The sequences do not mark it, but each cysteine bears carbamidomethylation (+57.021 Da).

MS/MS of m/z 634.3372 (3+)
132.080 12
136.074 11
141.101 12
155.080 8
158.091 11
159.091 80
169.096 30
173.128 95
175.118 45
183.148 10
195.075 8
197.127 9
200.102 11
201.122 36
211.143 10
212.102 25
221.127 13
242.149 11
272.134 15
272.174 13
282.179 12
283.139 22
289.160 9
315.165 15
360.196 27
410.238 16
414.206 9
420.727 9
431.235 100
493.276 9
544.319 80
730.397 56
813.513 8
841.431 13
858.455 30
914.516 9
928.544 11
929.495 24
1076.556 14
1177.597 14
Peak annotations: 175.118: y1 +R, 289.160: y2 +N, 360.196: y3 +A, 431.235: y4 +A, 544.319: y5 +L, 730.397: y6 +W, 858.455: y7 +Q, 929.495: y8 +A, 1076.556: y9 +F, 1177.597: y10 +T, 201.122: b2 +SL, 315.165: b3 +N, 158.091: y1-NH3, 272.134: y2-NH3, 414.206: y4-NH3, 841.431: y7-NH3, 173.128: a2, 141.101: int. PA-CO, 169.096: int. PA, 200.102: int. AQ, 212.102: int. NP, 242.149: int. LQ, 282.179: int. PAL, 283.139: int. NPA, 410.238: int. PALQ, 159.091: imm W
Sequence: SLNPALQTFAQWLAANR
Estimated confidence: 99%
Mods: none
Formula: C86H133N25O24
Precursor mass error: -3.0 ppm
Explained intensity: 85%
Bonds covered: 12 of 16
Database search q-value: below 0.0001
Protein's organism: Nitrospira moscoviensis
Observed mass: 1899.990 Da
Stretches of unproven order: S1-L2, P4-Q7

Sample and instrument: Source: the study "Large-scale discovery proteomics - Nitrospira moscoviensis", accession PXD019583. Source organism: Nitrospira moscoviensis. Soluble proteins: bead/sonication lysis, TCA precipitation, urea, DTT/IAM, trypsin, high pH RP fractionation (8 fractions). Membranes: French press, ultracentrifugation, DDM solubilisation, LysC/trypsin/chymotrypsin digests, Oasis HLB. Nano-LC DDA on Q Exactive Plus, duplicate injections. Sample details: run type: fraction series; strain: M-1; genome: NZ_CP011801.1; material: cells; medium: NOB mineral salts medium with nitrite; setting: membrane bioreactor, steady state; extract: soluble protein fraction, high pH reversed-phase fractionated; fraction: high pH fraction 8. Cleavage enzyme: trypsin.